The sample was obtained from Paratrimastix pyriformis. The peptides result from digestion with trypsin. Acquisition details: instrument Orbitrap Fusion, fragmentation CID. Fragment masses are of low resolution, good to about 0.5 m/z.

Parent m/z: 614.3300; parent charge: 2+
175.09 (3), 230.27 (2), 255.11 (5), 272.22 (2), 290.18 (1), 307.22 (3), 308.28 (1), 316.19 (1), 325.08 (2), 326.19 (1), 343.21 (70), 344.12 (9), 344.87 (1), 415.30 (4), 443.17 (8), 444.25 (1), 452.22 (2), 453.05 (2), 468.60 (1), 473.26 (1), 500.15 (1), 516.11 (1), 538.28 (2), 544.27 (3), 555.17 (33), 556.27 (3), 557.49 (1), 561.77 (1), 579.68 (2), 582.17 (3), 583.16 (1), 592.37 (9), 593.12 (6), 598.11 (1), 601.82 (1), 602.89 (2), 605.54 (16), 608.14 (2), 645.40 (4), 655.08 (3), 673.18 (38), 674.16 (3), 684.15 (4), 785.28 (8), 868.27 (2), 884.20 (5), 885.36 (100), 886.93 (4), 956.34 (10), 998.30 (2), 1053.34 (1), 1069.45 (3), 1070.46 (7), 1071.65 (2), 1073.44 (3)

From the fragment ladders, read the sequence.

The neutral mass calculated from the precursor m/z 614.3300 and charge 2+ is 1226.645 Da.

Take water plus a proton (19.018) as the start and read the y series from the C-terminus:
y1 175.09: +156.07 = R
y2 272.22: +97.13 = P
y3 343.21: +70.99 = A
y5 555.17: +211.96 = perhaps D + P, or L/I + V (order unknown)
y6 684.15: +128.98 = E
y7 785.28: +101.13 = T
MH+ minus the last y ion: 442.37 = perhaps G + R, or N + V, after taking off the terminal +229.16 (order unknown)

Here is the b series, read from the N-terminus and starting from a proton (1.007):
b1 344.12: +343.11 = N with the terminal +229.16
b2 443.17: +99.05 = V
b3 544.27: +101.10 = T
b4 673.18: +128.91 = E
b6 885.36: +212.18 = perhaps D + P, or L/I + V (order unknown)
b7 956.34: +70.98 = A
Step from the final b ion to the whole peptide (MH+ - H2O): 253.30 = perhaps P + R (order unknown)

The steps fix [TMT6plex]-NVTE<212.18>APR, where a mass stands for residues that they leave open.

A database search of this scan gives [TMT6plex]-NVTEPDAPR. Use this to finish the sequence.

212.18 = PD (calculated 212.080)
The peptide's calculated mass is 1226.646 Da.

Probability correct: 99%
Interpreted peaks: {"175.09": "y1", "255.11": "y2-17", "272.22": "y2", "343.21": "y3", "344.12": "b1", "415.30": "a2", "443.17": "b2", "444.25": "b2 iso1", "544.27": "b3", "555.17": "y5", "556.27": "y5 iso1", "605.54": "p-18^2", "673.18": "b4", "674.16": "b4 iso1", "684.15": "y6", "785.28": "y7", "885.36": "b6", "956.34": "b7"}